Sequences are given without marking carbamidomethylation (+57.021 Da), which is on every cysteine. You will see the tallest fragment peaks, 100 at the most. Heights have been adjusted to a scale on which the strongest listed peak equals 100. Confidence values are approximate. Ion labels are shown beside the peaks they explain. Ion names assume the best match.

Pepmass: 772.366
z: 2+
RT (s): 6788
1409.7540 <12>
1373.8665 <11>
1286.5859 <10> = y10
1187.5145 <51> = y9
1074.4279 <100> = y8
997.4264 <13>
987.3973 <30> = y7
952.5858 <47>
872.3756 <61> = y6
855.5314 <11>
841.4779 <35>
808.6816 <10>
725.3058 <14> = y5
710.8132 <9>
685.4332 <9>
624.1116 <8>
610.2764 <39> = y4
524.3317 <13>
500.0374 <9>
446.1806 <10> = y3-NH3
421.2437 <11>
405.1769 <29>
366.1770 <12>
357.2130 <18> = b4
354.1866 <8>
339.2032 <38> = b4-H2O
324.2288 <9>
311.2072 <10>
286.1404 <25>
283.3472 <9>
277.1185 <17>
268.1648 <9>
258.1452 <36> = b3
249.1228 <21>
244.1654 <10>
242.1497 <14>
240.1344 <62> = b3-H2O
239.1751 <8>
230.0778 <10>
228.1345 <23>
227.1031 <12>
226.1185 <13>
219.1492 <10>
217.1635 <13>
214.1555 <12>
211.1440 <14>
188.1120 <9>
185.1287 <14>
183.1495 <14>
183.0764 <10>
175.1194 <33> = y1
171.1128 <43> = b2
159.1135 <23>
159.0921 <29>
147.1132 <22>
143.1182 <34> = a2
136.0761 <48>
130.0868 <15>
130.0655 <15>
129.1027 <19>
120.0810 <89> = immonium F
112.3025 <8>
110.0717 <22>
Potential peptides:
1) AVSVLSDFDFCQR: confident, 99%
Theoretical neutral mass: 1542.7137 Da | Explained intensity: 48% | Bond coverage: 9 of 12 | Measured neutral mass: 1542.717 Da

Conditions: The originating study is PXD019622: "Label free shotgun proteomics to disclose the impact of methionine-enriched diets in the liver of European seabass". Material from Dicentrarchus labrax was analysed. The sample: material: liver; time: 85 days of feeding. Protein cleavage by trypsin. Mass spectrometer: Q Exactive.